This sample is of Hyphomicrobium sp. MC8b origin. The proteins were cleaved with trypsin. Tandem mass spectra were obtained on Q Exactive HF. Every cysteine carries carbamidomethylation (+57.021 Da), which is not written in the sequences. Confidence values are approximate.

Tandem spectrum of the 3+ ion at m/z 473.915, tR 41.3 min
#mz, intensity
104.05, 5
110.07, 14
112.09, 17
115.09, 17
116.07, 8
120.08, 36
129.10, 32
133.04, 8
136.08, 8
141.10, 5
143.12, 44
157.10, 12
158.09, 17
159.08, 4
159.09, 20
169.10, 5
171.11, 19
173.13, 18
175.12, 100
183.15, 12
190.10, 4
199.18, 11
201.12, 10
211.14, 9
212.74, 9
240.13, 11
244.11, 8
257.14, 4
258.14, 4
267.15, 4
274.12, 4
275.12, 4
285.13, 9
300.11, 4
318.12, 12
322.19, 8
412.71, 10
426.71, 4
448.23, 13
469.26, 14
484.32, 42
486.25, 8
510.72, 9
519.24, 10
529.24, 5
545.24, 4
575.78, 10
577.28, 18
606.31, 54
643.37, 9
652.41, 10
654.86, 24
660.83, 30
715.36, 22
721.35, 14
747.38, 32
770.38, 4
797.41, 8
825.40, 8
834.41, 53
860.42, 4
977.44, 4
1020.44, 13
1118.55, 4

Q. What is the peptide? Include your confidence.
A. VGLICRDHFFR (0.99)

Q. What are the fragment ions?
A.
ion	m/z
immonium H	110.07
immonium R-17	112.09
immonium F	120.08
a2	129.10
immonium C(cam)	133.04
int. GL-28	143.12
b2	157.10
y1-17	158.09
int. GL	171.11
y1	175.12
int. IC	274.12
int. HF	285.13
y2	322.19
y3	469.26
y7-17^2	510.72
y7^2	519.24
y8^2	575.78
y4	606.31
y10^2	660.83
y5	721.35
y6-17	860.42
y7-17	1020.44

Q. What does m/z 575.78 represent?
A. m/z 575.78 is assigned as y8^2, that is, the last 8 residues (ICRDHFFR), charge 2+.

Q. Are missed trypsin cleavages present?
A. 1 (after R6).